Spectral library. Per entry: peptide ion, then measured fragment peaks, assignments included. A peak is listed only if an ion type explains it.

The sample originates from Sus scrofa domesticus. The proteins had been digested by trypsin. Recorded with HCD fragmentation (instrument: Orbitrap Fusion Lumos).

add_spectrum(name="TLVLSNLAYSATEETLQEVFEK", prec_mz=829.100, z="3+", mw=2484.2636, Mz=[120.08, 129.10, 130.09, 136.08, 147.11, 185.17, 187.15, 201.12, 202.08, 203.10, 213.09, 213.16, 215.14, 228.14, 231.10, 235.11, 242.15, 249.12, 258.11, 258.15, 259.09, 276.16, 277.12, 299.17, 314.21, 315.17, 342.13, 343.20, 357.18, 360.14, 371.19, 386.21, 423.23, 427.29, 428.25, 504.25, 514.33, 522.29, 610.36, 628.37, 633.33, 651.34, 723.45, 724.43, 741.45, 761.38, 762.37, 779.40, 794.48, 795.47, 812.49, 892.48, 957.54, 975.55, 993.53, 1104.56, 1115.62, 1122.57, 1233.60, 1251.61, 1334.65, 1352.66, 1405.69, 1423.70, 1510.73, 1655.79, 1673.80, 1726.82, 1727.83, 1744.84], intensity=[10, 7, 7, 28, 19, 7, 89, 4, 6, 7, 7, 8, 100, 6, 12, 3, 5, 3, 8, 12, 6, 19, 4, 6, 47, 15, 3, 3, 7, 7, 3, 11, 63, 10, 5, 3, 3, 25, 6, 8, 3, 33, 8, 7, 21, 7, 16, 47, 10, 12, 17, 37, 4, 11, 47, 11, 5, 49, 8, 33, 8, 32, 7, 13, 21, 10, 13, 4, 5, 6], ion=["immonium F", "y1-H2O", "y1-NH3", "immonium Y", "y1", "int LV-CO", "a2", "int LS", "int SN", "int TE-CO", "int TE-H2O", "int LV", "b2", "int NL", "int TE", "int AY", "int LQ", "int FE-CO", "int QE", "y2-H2O", "int EE", "y2", "int FE", "int NLA", "b3", "int LSN", "int TEE-H2O", "int TLQ", "int QEV", "int TEE", "int LQE", "int SNLA", "y3", "b4", "int LSNL", "int QEVF", "b5", "y4", "b6-H2O", "b6", "y5-H2O", "y5", "b7-H2O", "b7-NH3", "b7", "y6-H2O", "y6-NH3", "y6", "b8-H2O", "b8-NH3", "b8", "y7", "b9-H2O", "b9", "y8", "y9-H2O", "b11-H2O", "y9", "y10-H2O", "y10", "y11-H2O", "y11", "y12-H2O", "y12", "y13", "y14-H2O", "y14", "y15-H2O", "y15-H2O isotope", "y15"])
Certainty: 99%